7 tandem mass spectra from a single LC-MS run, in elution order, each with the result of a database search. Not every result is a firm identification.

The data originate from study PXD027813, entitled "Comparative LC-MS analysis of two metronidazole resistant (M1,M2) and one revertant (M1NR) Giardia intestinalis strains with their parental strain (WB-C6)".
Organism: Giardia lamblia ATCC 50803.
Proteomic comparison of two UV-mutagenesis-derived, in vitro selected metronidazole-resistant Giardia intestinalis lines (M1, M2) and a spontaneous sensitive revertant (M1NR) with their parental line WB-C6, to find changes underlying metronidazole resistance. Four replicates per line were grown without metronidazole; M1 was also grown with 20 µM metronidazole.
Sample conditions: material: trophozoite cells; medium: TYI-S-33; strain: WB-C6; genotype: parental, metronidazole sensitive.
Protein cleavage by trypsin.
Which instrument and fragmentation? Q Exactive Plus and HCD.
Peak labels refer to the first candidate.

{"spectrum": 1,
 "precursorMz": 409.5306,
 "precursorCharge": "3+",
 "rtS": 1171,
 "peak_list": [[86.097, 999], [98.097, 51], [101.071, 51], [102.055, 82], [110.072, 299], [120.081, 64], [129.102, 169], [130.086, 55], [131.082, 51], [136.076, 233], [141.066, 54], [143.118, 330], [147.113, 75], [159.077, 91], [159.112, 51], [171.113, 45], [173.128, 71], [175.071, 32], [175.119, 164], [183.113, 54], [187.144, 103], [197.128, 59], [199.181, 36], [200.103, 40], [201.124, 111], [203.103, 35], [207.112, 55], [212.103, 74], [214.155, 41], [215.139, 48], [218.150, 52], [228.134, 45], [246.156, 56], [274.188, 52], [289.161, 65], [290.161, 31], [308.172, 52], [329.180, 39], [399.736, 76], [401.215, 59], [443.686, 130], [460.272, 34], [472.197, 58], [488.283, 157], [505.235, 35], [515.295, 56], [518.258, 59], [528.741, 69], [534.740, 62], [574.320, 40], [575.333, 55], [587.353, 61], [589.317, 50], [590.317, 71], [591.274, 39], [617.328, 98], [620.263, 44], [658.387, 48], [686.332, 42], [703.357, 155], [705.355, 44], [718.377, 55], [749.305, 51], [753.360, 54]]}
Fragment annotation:
| m/z | ion |
|---|---|
| 175.119 | y1+ +R |
| 289.161 | y2+ +N |
| 505.235 | y4+ +SE |
| 620.263 | y5+ +D |
| 749.305 | y6+ +E |
| 443.686 | y7++ +H |
| 528.741 | y9++ +GI |
| 171.113 | b1+ +[+57.0215]-L |
| 228.134 | b2+ +G |
| 460.272 | b4-H2O+ |
| 589.317 | b5-H2O+ |
| 143.118 | a1+ |
| 308.172 | int. GIH |
| 86.097 | imm L/I |
| 102.055 | imm E |
| 110.072 | imm H |
Candidate peptides: {"[+57.0215]-LGIHEDSENR": 0.60, "LGIH[+57.0215]EDSENR": 0.10}
The fragments leave the site open.

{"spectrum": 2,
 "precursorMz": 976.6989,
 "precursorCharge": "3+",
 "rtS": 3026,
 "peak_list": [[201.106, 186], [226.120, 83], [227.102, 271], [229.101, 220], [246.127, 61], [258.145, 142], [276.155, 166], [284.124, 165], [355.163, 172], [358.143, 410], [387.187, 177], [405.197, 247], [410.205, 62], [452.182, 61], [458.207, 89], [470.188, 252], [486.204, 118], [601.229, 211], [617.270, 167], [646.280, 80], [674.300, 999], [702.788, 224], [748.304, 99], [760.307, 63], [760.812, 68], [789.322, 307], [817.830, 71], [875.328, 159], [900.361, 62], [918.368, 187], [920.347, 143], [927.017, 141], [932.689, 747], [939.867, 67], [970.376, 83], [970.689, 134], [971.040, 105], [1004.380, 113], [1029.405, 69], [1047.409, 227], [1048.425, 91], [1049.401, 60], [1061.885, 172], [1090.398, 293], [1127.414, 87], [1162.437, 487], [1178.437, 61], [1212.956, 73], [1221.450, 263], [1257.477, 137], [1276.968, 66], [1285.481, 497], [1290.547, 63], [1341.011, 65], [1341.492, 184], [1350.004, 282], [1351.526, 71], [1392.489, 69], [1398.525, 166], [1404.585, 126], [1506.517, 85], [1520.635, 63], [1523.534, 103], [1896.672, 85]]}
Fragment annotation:
| m/z | ion |
|---|---|
| 276.155 | y2+ +EK |
| 405.197 | y3+ +E |
| 617.270 | y5+ +PD |
| 674.300 | y6+ +G |
| 789.322 | y7+ +D |
| 918.368 | y8+ +E |
| 1047.409 | y9+ +E |
| 1162.437 | y10+ +D |
| 1290.547 | y11+ +K |
| 1404.585 | y12+ +N |
| 702.788 | y12++ |
| 760.307 | y13++ +D |
| 817.830 | y14++ +D |
| 875.328 | y15++ +D |
| 939.867 | y16++ +E |
| 1004.380 | y17++ +E |
| 1061.885 | y18++ +D |
| 1090.398 | y19++ +G |
| 1221.450 | y21++ +DF |
| 1285.481 | y23++ +GA |
| 1350.004 | y24++ +E |
| 1398.525 | y25++ +P |
| 932.689 | y25+++ |
| 229.101 | b2+ +MP |
| 358.143 | b3+ +E |
| 486.204 | b5+ +GA |
| 601.229 | b6+ +D |
| 748.304 | b7+ +F |
| 920.347 | b9+ +GD |
| 1049.401 | b10+ +E |
| 1178.437 | b11+ +E |
| 1523.534 | b14+ +DDD |
| 1127.414 | b20++ |
| 258.145 | y2-H2O+ |
| 387.187 | y3-H2O+ |
| 900.361 | y8-H2O+ |
| 1029.405 | y9-H2O+ |
| 1212.956 | y21-NH3++ |
| 1276.968 | y23-NH3++ |
| 1341.011 | y24-H2O++ |
| 1341.492 | y24-NH3++ |
| 201.106 | a2+ |
| 458.207 | a5+ |
| 970.376 | parent-H2O+++ |
| 970.689 | parent-NH3+++ |
| 227.102 | int. PE |
| 284.124 | int. PEG |
| 355.163 | int. PEGA |
| 470.188 | int. PEGAD |
| 760.812 | y13++ 13C |
Candidate peptides: {"MPEGADFGDEEDDDNKDEEDGPDEEK with an M+1 precursor": 0.99}
Elemental formula: C116H167N29O58S; Cleavages seen: 22 of 25; Stretches of unproven order: G4-A5, P22-D23, E25-K26

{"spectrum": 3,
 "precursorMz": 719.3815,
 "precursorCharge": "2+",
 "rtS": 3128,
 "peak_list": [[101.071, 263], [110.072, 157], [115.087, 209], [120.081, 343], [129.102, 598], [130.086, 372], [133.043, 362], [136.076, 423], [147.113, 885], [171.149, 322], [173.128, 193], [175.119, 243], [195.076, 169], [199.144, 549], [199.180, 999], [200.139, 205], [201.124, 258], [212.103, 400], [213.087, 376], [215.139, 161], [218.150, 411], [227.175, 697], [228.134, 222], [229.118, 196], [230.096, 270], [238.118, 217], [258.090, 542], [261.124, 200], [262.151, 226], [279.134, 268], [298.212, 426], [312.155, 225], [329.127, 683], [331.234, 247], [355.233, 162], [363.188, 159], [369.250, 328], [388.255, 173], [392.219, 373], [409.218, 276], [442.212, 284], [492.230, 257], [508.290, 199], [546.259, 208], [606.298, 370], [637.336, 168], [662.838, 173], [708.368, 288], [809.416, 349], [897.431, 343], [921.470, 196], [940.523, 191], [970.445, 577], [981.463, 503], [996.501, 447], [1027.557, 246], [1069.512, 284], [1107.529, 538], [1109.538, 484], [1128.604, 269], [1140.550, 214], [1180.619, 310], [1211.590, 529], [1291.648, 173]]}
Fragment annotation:
| m/z | ion |
|---|---|
| 147.113 | y1+ +K |
| 218.150 | y2+ +A |
| 331.234 | y3+ +L |
| 970.445 | y10+ |
| 1069.512 | y11+ +V |
| 1140.550 | y12+ +A |
| 1211.590 | y13+ +A |
| 606.298 | y13++ |
| 662.838 | y14++ +I |
| 227.175 | b2+ +II |
| 298.212 | b3+ +A |
| 369.250 | b4+ +A |
| 921.470 | b10+ |
| 1107.529 | b12+ +AD |
| 1291.648 | b14+ +LA |
| 129.102 | y1-H2O+ |
| 130.086 | y1-NH3+ |
| 200.139 | y2-H2O+ |
| 201.124 | y2-NH3+ |
| 199.180 | a2+ |
| 228.134 | int. AVG |
| 355.233 | int. IAAV |
Candidate peptides: {"IIAAVGGTTDADLAK with a sodium ion in place of a proton (+21.982 Da); the site is not settled": 0.90}

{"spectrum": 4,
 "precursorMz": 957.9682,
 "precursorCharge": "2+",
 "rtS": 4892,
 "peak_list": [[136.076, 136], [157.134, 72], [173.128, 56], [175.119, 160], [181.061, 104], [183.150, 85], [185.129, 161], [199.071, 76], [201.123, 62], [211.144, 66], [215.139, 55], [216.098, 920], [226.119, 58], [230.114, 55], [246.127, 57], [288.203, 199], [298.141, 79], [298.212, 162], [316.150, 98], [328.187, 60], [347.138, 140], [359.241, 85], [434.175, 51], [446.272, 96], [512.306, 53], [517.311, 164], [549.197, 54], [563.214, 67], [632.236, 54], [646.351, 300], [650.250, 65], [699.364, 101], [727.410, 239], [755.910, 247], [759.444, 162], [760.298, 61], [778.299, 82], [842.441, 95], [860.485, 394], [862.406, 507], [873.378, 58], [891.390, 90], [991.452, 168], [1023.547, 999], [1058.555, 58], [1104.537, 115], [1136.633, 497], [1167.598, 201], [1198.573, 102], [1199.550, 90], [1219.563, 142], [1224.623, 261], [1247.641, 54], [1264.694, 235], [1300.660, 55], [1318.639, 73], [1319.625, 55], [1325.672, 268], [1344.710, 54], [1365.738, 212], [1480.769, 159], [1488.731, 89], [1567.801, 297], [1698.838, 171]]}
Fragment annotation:
| m/z | ion |
|---|---|
| 175.119 | y1+ +R |
| 288.203 | y2+ +L |
| 359.241 | y3+ +A |
| 446.272 | y4+ +S |
| 517.311 | y5+ +A |
| 646.351 | y6+ +E |
| 759.444 | y7+ +I |
| 860.485 | y8+ +T |
| 1023.547 | y9+ +Y |
| 1136.633 | y10+ +I |
| 1264.694 | y11+ +Q |
| 1365.738 | y12+ +T |
| 1480.769 | y13+ +D |
| 1567.801 | y14+ +S |
| 1698.838 | y15+ +M |
| 216.098 | b2+ +SQ |
| 347.138 | b3+ +M |
| 434.175 | b4+ +S |
| 549.197 | b5+ +D |
| 650.250 | b6+ +T |
| 778.299 | b7+ +Q |
| 891.390 | b8+ +I |
| 199.071 | b2-NH3+ |
| 632.236 | b6-H2O+ |
| 760.298 | b7-H2O+ |
| 873.378 | b8-H2O+ |
| 157.134 | int. AL-CO |
| 185.129 | int. AL |
| 215.139 | int. TI |
| 230.114 | int. TQ |
| 136.076 | imm Y |
Candidate peptides: {"SQMSDTQIYTIEASALR with an M+1 precursor": 0.99}
Elemental formula: C80H132N22O30S; Cleavages seen: 15 of 16; Stretches of unproven order: S1-Q2

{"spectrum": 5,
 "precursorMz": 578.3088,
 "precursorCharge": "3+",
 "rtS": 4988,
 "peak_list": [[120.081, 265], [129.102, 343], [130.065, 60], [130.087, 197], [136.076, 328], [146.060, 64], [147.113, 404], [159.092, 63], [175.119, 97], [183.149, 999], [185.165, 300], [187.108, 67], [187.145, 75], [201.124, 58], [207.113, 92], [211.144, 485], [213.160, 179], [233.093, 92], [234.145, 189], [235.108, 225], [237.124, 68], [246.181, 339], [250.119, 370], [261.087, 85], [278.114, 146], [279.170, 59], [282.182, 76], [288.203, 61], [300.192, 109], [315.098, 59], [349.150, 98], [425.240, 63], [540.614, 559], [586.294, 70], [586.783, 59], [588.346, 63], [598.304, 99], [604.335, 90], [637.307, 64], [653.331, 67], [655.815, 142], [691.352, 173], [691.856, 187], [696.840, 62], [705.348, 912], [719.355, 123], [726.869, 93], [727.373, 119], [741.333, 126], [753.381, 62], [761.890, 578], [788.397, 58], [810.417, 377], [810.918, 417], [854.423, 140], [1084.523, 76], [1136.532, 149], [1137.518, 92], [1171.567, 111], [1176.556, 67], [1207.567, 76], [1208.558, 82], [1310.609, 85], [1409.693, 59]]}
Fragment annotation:
| m/z | ion |
|---|---|
| 147.113 | y1+ +K |
| 234.145 | y2+ +S |
| 604.335 | y5+ +EQL |
| 741.333 | y6+ +D[+21.9819] |
| 854.423 | y7+ +I |
| 598.304 | y10++ +NNL |
| 1310.609 | y11+ +D |
| 655.815 | y11++ |
| 1409.693 | y12+ +V |
| 705.348 | y12++ |
| 761.890 | y13++ +I |
| 810.417 | y14++ +P |
| 540.614 | y14+++ |
| 211.144 | b2+ +IP |
| 129.102 | y1-H2O+ |
| 130.087 | y1-NH3+ |
| 696.840 | y12-NH3++ |
| 753.381 | y13-NH3++ |
| 183.149 | a2+ |
| 185.165 | int. IV-CO |
| 201.124 | int. LS |
| 213.160 | int. IV |
| 425.240 | int. PIVD |
| 653.331 | int. PIVDNN |
| 810.918 | y14++ 13C |
Candidate peptides: {"IPIVDNNLIDEQLSK + a sodium ion in place of a proton (+21.982 Da) (site open)": 0.90}

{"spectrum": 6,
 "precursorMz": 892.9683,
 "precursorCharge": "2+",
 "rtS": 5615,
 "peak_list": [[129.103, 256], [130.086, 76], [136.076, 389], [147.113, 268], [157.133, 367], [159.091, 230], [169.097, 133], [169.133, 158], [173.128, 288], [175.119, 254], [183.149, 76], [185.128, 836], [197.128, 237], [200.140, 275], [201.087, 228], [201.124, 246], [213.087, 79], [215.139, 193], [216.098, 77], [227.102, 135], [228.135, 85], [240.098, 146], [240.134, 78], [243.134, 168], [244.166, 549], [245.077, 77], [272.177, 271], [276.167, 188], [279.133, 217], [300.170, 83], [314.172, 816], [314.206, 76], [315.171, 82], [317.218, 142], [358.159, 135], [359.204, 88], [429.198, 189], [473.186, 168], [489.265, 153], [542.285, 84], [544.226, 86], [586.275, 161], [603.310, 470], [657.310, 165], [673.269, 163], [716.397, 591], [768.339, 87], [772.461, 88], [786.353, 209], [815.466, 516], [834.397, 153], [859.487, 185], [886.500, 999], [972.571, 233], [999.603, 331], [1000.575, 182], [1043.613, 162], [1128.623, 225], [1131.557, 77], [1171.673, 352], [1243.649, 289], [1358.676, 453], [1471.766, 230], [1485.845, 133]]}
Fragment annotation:
| m/z | ion |
|---|---|
| 147.113 | y1+ +K |
| 317.218 | y3+ +GL |
| 489.265 | y4+ +D[+57.0215] |
| 603.310 | y5+ +N |
| 716.397 | y6+ +L |
| 815.466 | y7+ +V |
| 886.500 | y8+ +A |
| 1128.623 | y10+ +EI |
| 1243.649 | y11+ +D |
| 1358.676 | y12+ +D |
| 1471.766 | y13+ +L |
| 185.128 | b2+ +IA |
| 314.172 | b3+ +E |
| 542.285 | b5+ +LD |
| 657.310 | b6+ +D |
| 786.353 | b7+ +E |
| 129.103 | y1-H2O+ |
| 130.086 | y1-NH3+ |
| 768.339 | b7-H2O+ |
| 157.133 | a2+ |
| 200.140 | int. LN-CO |
| 201.087 | int. AE |
| 215.139 | int. EL-CO |
| 228.135 | int. LN |
| 243.134 | int. EL |
| 245.077 | int. DE |
| 358.159 | int. ELD |
| 429.198 | int. AELD |
| 473.186 | int. ELDD |
Candidate peptides: {"IAELDDEIAVLND[+57.0215]GLK": 0.75}

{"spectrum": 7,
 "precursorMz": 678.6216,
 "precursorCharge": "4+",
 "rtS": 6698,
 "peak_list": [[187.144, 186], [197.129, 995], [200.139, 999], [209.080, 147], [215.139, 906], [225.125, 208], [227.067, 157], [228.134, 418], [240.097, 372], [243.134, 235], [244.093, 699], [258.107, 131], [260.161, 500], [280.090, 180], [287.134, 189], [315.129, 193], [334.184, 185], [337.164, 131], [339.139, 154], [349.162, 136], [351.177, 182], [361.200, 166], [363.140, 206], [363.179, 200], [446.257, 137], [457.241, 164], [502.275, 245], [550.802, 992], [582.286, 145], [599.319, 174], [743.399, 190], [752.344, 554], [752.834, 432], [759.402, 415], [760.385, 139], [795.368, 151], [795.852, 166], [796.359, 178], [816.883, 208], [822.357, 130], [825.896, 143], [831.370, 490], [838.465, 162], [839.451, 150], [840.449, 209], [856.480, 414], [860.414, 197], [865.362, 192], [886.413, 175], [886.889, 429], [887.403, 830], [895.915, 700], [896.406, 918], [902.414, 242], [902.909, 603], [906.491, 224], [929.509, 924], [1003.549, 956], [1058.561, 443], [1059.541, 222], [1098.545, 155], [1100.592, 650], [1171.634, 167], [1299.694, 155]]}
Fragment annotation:
| m/z | ion |
|---|---|
| 759.402 | y7+ |
| 929.509 | y9+ +GL |
| 1058.561 | y10+ +E |
| 1171.634 | y11+ +I |
| 1299.694 | y12+ +Q |
| 743.399 | b7+ |
| 856.480 | b8+ +L |
| 225.125 | b2-NH3+ |
| 838.465 | b8-H2O+ |
| 839.451 | b8-NH3+ |
| 840.449 | b8-NH3+ 13C |
Candidate peptides: {"QLTELTGLVASQAVQIEGLNAQLADK with an M+1 precursor": 0.90}
Elemental formula: C117H200N32O41; Cleavages seen: 7 of 25; Stretches of unproven order: Q1-G7, V9-V14, G18-L19, N20-K26